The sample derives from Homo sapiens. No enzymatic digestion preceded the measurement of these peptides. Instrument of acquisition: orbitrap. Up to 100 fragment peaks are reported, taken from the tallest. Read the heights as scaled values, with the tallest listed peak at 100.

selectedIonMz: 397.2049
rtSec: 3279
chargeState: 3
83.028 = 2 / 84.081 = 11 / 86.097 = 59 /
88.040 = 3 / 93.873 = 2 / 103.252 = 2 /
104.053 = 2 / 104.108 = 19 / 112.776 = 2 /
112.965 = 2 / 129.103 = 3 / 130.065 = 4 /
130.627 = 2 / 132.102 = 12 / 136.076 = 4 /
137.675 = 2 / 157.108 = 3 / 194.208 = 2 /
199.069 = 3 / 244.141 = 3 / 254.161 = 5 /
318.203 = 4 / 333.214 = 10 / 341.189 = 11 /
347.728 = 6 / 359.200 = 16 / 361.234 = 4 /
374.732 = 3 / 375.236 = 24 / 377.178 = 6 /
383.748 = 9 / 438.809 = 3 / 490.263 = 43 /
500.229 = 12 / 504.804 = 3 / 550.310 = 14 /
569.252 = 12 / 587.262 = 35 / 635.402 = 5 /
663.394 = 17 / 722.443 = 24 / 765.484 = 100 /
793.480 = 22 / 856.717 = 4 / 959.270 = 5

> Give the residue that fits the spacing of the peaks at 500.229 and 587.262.
The step is 87.033; serine (S) has residue mass 87.032 and matches it.

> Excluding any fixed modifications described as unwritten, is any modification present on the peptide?
No modifications to list.

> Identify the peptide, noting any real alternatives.
1. RPMDSLDSRL [near certain]

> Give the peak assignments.
y1 +L at 132.102 | y3 +SR at 375.236 | y4 +D at 490.263 | b2 +RP at 254.161 | b4 +MD at 500.229 | b5 +S at 587.262 | b5-H2O at 569.252 | Imm-L/I at 86.097 | Imm-D at 88.040 | Imm-M at 104.053